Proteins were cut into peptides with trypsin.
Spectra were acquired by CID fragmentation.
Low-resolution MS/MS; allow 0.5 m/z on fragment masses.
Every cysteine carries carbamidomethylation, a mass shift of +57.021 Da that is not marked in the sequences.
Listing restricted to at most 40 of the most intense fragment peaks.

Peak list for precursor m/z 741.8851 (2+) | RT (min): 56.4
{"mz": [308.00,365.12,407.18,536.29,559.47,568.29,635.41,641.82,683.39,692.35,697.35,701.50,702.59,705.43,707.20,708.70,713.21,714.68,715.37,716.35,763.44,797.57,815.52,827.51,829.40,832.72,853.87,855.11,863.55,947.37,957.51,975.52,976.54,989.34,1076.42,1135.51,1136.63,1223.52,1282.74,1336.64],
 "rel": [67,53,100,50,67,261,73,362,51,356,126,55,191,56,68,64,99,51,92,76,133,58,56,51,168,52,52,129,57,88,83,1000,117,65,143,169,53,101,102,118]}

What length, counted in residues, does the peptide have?
12 residues in total.

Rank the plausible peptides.
VTFCPDKVEFLK [very strong, 99%]

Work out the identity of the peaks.
407.18 y3, 536.29 y4, 568.29 y9++, 635.41 y5, 641.82 y10++, 683.39 y11-H2O++, 692.35 y11++, 763.44 y6, 947.37 b8, 957.51 y8-H2O, 975.52 y8, 976.54 y8 iso1, 1076.42 b9, 1135.51 y9, 1136.63 y9 iso1, 1223.52 b10, 1282.74 y10, 1336.64 b11

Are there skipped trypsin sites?
The number of missed sites is 1: after K7.

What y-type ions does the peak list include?
y3, y4, y5, y6, y8, y9, y10 and y11.